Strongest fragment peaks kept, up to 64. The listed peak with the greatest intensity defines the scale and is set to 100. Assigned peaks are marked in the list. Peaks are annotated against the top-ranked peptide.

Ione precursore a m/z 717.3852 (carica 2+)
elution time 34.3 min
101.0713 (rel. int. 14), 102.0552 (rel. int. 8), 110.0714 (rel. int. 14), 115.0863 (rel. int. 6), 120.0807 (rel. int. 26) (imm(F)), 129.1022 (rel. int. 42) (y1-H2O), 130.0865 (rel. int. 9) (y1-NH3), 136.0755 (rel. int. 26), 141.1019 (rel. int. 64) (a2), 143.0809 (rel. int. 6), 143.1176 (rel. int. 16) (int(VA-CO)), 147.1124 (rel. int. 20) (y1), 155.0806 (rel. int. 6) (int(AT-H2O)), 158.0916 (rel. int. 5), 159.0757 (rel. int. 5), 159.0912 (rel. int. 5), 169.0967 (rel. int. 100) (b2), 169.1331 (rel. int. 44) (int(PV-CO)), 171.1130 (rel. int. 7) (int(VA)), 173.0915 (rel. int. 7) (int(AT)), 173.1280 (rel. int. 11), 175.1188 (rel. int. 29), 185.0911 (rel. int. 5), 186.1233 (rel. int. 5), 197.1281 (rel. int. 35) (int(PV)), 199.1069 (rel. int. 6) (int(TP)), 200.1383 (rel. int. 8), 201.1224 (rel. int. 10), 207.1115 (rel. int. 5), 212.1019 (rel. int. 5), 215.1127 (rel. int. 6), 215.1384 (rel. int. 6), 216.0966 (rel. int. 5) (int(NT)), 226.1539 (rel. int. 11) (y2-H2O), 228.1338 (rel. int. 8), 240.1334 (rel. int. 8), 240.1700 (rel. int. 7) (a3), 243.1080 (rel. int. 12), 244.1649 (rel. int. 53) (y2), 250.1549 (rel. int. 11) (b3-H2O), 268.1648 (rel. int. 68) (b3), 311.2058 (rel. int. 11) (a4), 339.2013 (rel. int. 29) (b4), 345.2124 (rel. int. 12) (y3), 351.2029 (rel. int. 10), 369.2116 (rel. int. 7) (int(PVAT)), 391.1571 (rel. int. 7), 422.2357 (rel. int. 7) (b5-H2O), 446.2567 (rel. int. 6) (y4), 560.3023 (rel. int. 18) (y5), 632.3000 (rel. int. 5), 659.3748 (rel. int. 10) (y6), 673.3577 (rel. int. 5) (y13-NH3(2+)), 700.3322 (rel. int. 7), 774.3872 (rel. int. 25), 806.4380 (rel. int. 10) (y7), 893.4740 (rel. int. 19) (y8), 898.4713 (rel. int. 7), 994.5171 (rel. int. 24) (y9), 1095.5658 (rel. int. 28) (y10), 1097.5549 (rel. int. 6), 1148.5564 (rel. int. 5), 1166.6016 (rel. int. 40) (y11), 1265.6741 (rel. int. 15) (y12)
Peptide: APVATTSFVNTTPK (0.99)
Modifications: none | Chemical formula: C64H104N16O21 | Mass error: -0.2 ppm | Backbone bonds with an ion: 12 of 13 | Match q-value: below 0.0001 | Protein: valine--tRNA ligase (PTTT1_LOCUS4101, A0A8J9X160) | Protein positions: 20-33 | Taxon: Phaeodactylum tricornutum | Precursor neutral mass: 1432.756 Da | Order not fixed by the main ion series: A1-P2

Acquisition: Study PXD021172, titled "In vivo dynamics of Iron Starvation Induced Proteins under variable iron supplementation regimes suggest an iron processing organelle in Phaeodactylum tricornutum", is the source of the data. Organism: Phaeodactylum tricornutum. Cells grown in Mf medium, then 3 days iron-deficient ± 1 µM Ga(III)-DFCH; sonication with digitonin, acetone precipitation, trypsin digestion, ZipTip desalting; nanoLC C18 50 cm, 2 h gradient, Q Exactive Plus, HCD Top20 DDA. The sample: material: cells. Peptides were generated by digestion with trypsin. Instrument = Q Exactive Plus.